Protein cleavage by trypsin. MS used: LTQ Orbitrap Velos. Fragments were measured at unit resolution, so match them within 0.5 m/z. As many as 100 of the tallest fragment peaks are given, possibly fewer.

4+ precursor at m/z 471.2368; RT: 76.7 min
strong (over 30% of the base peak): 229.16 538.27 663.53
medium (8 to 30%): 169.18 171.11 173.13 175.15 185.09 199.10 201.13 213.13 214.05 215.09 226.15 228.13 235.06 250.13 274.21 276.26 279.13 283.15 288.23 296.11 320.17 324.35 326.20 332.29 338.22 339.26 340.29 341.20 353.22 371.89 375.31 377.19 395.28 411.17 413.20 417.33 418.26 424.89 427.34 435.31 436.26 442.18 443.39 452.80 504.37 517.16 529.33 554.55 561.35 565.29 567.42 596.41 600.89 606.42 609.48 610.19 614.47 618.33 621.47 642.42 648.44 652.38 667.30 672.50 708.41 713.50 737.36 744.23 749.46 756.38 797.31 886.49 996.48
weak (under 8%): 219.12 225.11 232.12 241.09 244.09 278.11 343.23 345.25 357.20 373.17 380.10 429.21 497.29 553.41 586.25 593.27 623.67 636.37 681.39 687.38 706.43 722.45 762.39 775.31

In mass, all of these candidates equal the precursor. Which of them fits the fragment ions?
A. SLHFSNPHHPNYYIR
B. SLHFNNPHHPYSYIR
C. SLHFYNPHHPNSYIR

Answer C: SLHFYNPHHPNSYIR.

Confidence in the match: very high
Marked peaks: 538.27 -> y4; 175.15 -> y1; 173.13 -> a2; 288.23 -> y2; 648.44 -> b5; 652.38 -> y5; 749.46 -> y6; 567.42 -> b9^2; 996.48 -> b8; 320.17 -> b3-18; 201.13 -> b2; 338.22 -> b3; 886.49 -> y7; 762.39 -> b6